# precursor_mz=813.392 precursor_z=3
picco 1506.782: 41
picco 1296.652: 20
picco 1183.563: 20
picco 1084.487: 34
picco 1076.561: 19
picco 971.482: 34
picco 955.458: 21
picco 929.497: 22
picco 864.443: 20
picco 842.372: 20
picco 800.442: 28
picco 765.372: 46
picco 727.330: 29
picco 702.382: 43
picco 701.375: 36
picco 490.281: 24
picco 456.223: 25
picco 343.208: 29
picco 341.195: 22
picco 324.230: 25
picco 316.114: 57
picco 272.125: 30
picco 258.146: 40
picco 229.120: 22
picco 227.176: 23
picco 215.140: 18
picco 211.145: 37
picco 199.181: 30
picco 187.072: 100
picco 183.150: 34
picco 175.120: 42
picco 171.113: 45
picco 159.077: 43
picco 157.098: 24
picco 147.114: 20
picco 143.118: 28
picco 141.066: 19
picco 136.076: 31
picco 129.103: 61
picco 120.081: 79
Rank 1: GVDLDALLDMSTDDLVQM[Oxidation]FPAR
Match confidence: strong
Close rivals: none close
Modifications: oxidation on M18; Molecular formula: C104H168N26O37S2; Calculated mass: 2437.1505 Da; Intensity explained: 31%; Protein: Uncharacterized protein (LOC123188641, W5ASA4); Residues: 28-49; Protein's organism: Triticum aestivum; Neutral mass: 2437.154 Da; Residues the ladder does not order: G1-V2, L4-L15, Q17-M18, P20-A21
Fragment annotation: 120.081 [imm(F)], 129.103 [a2], 157.098 [b2], 175.120 [y1], 272.125 [b3], 343.208 [y3], 490.281 [y4], 701.375 [y6-CH4SO], 765.372 [y6], 800.442 [y7-CH4SO], 864.443 [y7]

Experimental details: Species of origin: Triticum aestivum. Sample details: material: protoplasts; genotype: transient expression of TaSGT1-GFP; treatment: bait TaSGT1-GFP; time: 16 h after transfection; extract: immunoprecipitation eluate. Protease used: trypsin. Spectra were acquired by HCD fragmentation.